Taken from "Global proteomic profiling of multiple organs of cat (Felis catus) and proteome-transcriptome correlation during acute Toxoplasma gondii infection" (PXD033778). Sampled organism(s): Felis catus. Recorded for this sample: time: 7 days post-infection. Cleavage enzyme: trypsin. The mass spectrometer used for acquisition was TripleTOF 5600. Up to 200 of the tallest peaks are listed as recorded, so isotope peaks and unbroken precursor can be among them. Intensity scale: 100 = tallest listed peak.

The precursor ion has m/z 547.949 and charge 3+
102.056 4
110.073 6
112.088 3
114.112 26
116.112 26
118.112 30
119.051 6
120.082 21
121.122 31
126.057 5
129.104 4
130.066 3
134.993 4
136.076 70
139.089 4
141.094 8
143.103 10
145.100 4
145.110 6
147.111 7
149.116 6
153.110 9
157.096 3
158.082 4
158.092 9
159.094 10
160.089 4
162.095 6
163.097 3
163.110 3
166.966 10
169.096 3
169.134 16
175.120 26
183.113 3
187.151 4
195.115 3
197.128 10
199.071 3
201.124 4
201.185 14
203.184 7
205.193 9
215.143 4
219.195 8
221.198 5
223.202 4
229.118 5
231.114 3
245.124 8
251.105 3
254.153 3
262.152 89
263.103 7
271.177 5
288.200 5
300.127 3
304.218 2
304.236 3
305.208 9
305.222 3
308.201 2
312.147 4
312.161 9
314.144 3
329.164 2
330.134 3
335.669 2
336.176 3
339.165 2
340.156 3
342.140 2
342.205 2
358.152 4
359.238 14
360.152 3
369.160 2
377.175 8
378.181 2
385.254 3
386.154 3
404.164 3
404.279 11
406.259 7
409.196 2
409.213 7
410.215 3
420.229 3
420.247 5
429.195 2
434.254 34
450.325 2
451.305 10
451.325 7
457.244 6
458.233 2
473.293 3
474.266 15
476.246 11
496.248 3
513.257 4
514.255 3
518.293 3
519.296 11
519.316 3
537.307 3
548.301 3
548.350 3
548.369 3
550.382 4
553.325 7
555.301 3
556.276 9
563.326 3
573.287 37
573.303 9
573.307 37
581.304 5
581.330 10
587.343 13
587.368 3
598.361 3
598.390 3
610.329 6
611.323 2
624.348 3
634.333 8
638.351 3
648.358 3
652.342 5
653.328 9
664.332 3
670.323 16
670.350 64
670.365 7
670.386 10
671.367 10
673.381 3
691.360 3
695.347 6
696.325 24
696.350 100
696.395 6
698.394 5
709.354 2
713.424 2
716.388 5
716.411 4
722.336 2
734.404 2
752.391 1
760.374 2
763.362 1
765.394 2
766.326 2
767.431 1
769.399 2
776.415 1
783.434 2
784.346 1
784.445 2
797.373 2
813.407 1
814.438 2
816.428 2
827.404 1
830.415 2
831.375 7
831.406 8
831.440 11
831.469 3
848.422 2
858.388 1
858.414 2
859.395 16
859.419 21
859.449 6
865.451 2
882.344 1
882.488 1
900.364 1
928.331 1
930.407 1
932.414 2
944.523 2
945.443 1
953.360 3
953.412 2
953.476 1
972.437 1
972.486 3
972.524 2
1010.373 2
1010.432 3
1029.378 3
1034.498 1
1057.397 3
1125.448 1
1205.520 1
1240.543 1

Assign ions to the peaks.
y(1) +R 175.12, y(2) +S 262.15, y(3) +D 377.18, y(4) +V 476.25, y(5) +P 573.30, y(6) +P 670.35, y(7) +L 783.43, b(1) +(itraq8)-E 434.25, b(2) +F 581.33, b(3) +D 696.35, b(4) +Y 859.42, b(5) +L 972.49, y(1)-NH3 158.09, y(2)-NH3 245.12, y(3)-NH3 360.15, y(4)-H2O 458.23, y(5)-NH3 556.28, y(6)-H2O 652.34, y(6)-NH3 653.33, a(1) 406.26, a(2) 553.33, internal-PV-CO 169.13, internal-PP 195.12, internal-PV 197.13, internal-FD 263.10, immonium E 102.06, immonium R-NH3 112.09, immonium Y 136.08, reporter ion 114.11, reporter ion 116.11, reporter ion 118.11, reporter ion 121.12, y(3) isotope 378.18, y(7) isotope 784.45

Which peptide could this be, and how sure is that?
{"(itraq8)-EFDYLPPVDSR": 0.99}

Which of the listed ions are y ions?
y1, y2, y3, y4, y5, y6 and y7.